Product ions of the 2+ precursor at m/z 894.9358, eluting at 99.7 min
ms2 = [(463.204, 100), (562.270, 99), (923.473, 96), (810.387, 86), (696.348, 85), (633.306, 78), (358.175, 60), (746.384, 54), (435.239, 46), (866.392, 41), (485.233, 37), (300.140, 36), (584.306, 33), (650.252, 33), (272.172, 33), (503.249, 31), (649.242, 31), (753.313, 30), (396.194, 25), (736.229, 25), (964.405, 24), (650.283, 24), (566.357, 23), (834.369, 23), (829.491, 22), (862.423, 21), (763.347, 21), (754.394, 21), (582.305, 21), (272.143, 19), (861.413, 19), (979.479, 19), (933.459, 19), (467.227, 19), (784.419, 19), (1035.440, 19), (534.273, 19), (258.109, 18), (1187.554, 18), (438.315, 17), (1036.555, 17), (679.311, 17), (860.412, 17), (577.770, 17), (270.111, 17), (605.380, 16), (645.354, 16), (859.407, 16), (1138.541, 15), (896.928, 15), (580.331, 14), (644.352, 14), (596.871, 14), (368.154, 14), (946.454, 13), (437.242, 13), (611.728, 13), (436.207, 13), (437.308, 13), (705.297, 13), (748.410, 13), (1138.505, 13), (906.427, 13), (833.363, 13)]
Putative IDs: {"SGTASVVC(triox)LLNNFYPR": "very likely"}
Calculated monoisotopic mass: 1787.8512 Da
Precursor mass error: +3.2 ppm
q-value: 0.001
Precursor neutral mass: 1787.857 Da
Stretches of unproven order: S1-V6, P15-R16
Ion assignments:
m/z 272.172: y2+
m/z 435.239: y3+
m/z 582.305: y4+
m/z 696.348: y5+
m/z 810.387: y6+
m/z 923.473: y7+
m/z 1036.555: y8+
m/z 1187.554: y9+
m/z 503.249: b6+
m/z 753.313: b8+
m/z 866.392: b9+
m/z 979.479: b10+
m/z 679.311: y5-NH3+
m/z 485.233: b6-H2O+
m/z 584.306: b7-H2O+

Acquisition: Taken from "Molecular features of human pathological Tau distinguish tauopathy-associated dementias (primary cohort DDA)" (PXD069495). The sample comes from Homo sapiens. The sample: material: cerebral cortex; clinical group: chronic traumatic encephalopathy; extract: sarkosyl-insoluble fraction. The digestion used trypsin. Note that the instrument was timsTOF Pro.